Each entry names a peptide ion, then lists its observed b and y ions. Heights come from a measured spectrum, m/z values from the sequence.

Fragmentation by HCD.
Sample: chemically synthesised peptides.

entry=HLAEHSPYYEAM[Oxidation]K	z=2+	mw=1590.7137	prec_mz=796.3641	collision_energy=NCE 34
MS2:
147.113: 13 "y1"
251.150: 100 "b2"
294.148: 27 "y2"
322.187: 15 "b3"
365.185: 17 "y3"
451.230: 27 "b4"
494.228: 12 "y4"
549.754: 11 "b9(2+)"
588.289: 16 "b5"
614.275: 15 "b10(2+)"
649.794: 10 "b11(2+)"
657.291: 15 "y5"
675.321: 22 "b6"
917.407: 23 "y7"
935.437: 10 "b8"
1004.439: 14 "y8"
1098.500: 9 "b9"
1141.498: 6 "y9"
1227.543: 15 "b10"
1298.580: 12 "b11"
1341.578: 19 "y11"

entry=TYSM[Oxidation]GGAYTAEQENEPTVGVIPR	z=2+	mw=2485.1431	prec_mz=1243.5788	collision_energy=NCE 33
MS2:
175.119: 20 "y1"
265.118: 10 "b2"
272.172: 59 "y2"
352.150: 5 "b3"
385.256: 32 "y3"
484.324: 6 "y4"
541.346: 54 "y5"
613.229: 6 "b6"
640.414: 12 "y6"
684.266: 8 "b7"
838.515: 100 "y8"
967.557: 17 "y9"
1081.600: 25 "y10"
1210.643: 24 "y11"
1338.701: 34 "y12"
1467.744: 33 "y13"
1538.781: 35 "y14"
1639.829: 37 "y15"
1802.892: 16 "y16"
1873.929: 6 "y17"

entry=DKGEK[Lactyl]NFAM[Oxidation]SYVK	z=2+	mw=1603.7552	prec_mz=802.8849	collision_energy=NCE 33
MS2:
147.113: 100 "y1"
244.129: 43 "b2"
246.181: 42 "y2"
301.151: 11 "b3"
409.245: 16 "y3"
430.193: 20 "b4"
496.277: 38 "y4"
630.309: 13 "b5"
643.312: 12 "y5"
714.349: 35 "y6"
745.371: 18 "y12(2+)"
861.417: 24 "y7"
891.421: 18 "b7"
962.458: 28 "b8"
975.460: 43 "y8"
1175.577: 19 "y9"
1359.589: 17 "b11"
1361.641: 56 "y11"

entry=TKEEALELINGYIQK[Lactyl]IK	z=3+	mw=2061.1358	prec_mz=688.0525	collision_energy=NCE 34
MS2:
147.113: 100 "y1"
230.150: 17 "b2"
260.197: 21 "y2"
401.203: 84 "b7(2+)"
460.313: 44 "y3"
461.274: 17 "y7(2+)"
488.235: 24 "b4"
514.287: 19 "b9(2+)"
588.372: 54 "y4"
672.356: 40 "b6"
701.456: 66 "y5"
801.399: 61 "b7"
864.519: 30 "y6"
914.483: 81 "b8"
921.540: 42 "y7"
1035.583: 91 "y8"

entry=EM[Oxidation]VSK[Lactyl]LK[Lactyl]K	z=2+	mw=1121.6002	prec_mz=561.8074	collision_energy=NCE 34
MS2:
147.113: 32 "y1"
277.085: 24 "b2"
347.229: 53 "y2"
374.234: 4 "y5(2+)"
376.154: 3 "b3"
460.313: 42 "y3"
660.429: 29 "y4"
747.461: 100 "y5"
846.529: 80 "y6"

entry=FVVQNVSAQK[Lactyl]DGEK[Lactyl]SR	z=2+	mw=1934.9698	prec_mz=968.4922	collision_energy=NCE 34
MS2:
175.119: 12 "y1"
247.144: 38 "b2"
262.151: 11 "y2"
346.213: 8 "b3"
462.267: 13 "y3"
474.271: 4 "b4"
588.314: 5 "b5"
648.331: 45 "y5"
687.382: 4 "b6"
763.358: 23 "y6"
963.474: 22 "y7"
1091.533: 22 "y8"
1162.570: 28 "y9"
1249.602: 100 "y10"
1348.670: 24 "y11"
1462.713: 34 "y12"
1590.772: 11 "y13"
1689.840: 4 "y14"

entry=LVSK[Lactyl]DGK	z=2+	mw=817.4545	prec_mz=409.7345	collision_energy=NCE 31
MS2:
147.113: 8 "y1"
204.134: 10 "y2"
213.160: 24 "b2"
260.142: 1 "y4(2+)"
300.192: 1 "b3"
303.658: 2 "y5(2+)"
308.171: 1 "b5(2+)"
319.161: 17 "y3"
336.682: 1 "b6(2+)"
353.193: 3 "y6(2+)"
500.308: 1 "b4"
519.277: 5 "y4"
606.309: 100 "y5"
615.335: 1 "b5"
672.356: 1 "b6"
705.378: 21 "y6"

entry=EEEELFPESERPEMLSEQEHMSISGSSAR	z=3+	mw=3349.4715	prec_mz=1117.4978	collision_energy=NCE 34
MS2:
175.119: 14 "y1"
259.092: 49 "b2"
388.135: 18 "b3"
420.220: 2 "y4"
477.242: 6 "y5"
516.748: 9 "y10(2+)"
517.178: 24 "b4"
564.274: 15 "y6"
630.262: 9 "b5"
677.358: 9 "y7"
764.390: 44 "y8"
895.430: 30 "y9"
1032.489: 26 "y10"
1066.497: 5 "y19(2+)"
1161.532: 10 "y11"
1174.534: 10 "y21(2+)"
1239.055: 6 "y22(2+)"
1287.582: 100 "y23(2+)"
1289.590: 7 "y12"
1361.116: 36 "y24(2+)"
1417.658: 10 "y25(2+)"
1418.633: 23 "y13"
1482.179: 5 "y26(2+)"
1546.700: 4 "y27(2+)"
1975.885: 3 "y18"

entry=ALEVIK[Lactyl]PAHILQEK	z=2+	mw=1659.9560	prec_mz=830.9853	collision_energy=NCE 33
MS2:
147.113: 9 "y1"
185.128: 42 "b2"
276.155: 4 "y2"
314.171: 60 "b3"
404.214: 2 "y3"
413.239: 36 "b4"
468.269: 3 "y8(2+)"
517.298: 15 "y4"
526.324: 8 "b5"
568.327: 8 "y9(2+)"
624.869: 3 "y10(2+)"
630.382: 8 "y5"
674.403: 2 "y11(2+)"
726.440: 2 "b6"
738.925: 2 "y12(2+)"
767.441: 14 "y6"
838.478: 4 "y7"
935.531: 100 "y8"
1031.588: 2 "b9"
1135.647: 35 "y9"
1144.672: 2 "b10"
1248.731: 24 "y10"
1257.757: 2 "b11"
1347.799: 9 "y11"
1476.842: 5 "y12"

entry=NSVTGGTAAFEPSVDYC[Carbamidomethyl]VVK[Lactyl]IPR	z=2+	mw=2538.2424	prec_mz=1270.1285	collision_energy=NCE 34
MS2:
175.119: 42 "y1"
202.082: 23 "b2"
272.172: 100 "y2"
301.151: 30 "b3"
385.256: 47 "y3"
402.198: 16 "b4"
585.372: 32 "y4"
684.440: 29 "y5"
759.363: 14 "b9"

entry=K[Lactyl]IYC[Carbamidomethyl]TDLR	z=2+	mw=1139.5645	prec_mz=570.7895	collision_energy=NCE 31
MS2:
175.119: 100 "y1"
288.203: 40 "y2"
314.207: 30 "b2"
403.230: 8 "y3"
470.731: 8 "y7(2+)"
477.271: 16 "b3"
504.278: 8 "y4"
637.301: 12 "b4"
664.308: 1 "y5"

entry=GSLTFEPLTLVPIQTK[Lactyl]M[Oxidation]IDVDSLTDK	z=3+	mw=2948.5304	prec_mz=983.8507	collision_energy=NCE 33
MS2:
145.061: 14 "b2"
147.113: 76 "y1"
258.145: 39 "b3"
262.140: 65 "y2"
359.193: 40 "b4"
363.187: 87 "y3"
476.271: 31 "y4"
563.304: 90 "y5"
635.304: 10 "b6"
678.330: 76 "y6"
777.399: 49 "y7"
892.426: 100 "y8"
896.456: 25 "y15(2+)"
945.990: 13 "y16(2+)"
946.488: 23 "b9"
1005.510: 60 "y9"
1152.545: 62 "y10"
1158.641: 18 "b11"
1352.661: 25 "y11"
1453.709: 35 "y12"
1791.904: 37 "y15"

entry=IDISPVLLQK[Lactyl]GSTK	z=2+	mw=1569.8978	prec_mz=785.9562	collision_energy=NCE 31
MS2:
147.113: 10 "y1"
229.118: 57 "b2"
248.160: 5 "y2"
335.193: 7 "y3"
342.202: 26 "b3"
392.214: 16 "y4"
417.240: 4 "y7(2+)"
429.234: 19 "b4"
473.782: 1 "y8(2+)"
523.316: 1 "y9(2+)"
526.287: 3 "b5"
571.843: 40 "y10(2+)"
592.330: 23 "y5"
615.359: 6 "y11(2+)"
625.356: 5 "b6"
662.380: 1 "b12(2+)"
720.389: 28 "y6"
729.414: 1 "y13(2+)"
738.440: 5 "b7"
833.473: 35 "y7"
851.524: 1 "b8"
946.557: 43 "y8"
979.582: 2 "b9"
1045.625: 12 "y9"
1142.678: 100 "y10"
1179.698: 1 "b10"
1229.710: 32 "y11"
1236.720: 1 "b11"
1342.794: 5 "y12"
1424.800: 1 "b13"
1457.821: 3 "y13"

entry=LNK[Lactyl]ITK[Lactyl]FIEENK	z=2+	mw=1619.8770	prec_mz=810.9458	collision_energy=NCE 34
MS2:
147.113: 22 "y1"
228.134: 22 "b2"
261.156: 24 "y2"
390.198: 11 "y3"
390.200: 11 "y6(2+)"
428.250: 100 "b3"
519.241: 33 "y4"
632.325: 17 "y5"
779.393: 39 "y6"
979.509: 18 "y7"
1080.557: 60 "y8"
1193.641: 22 "y9"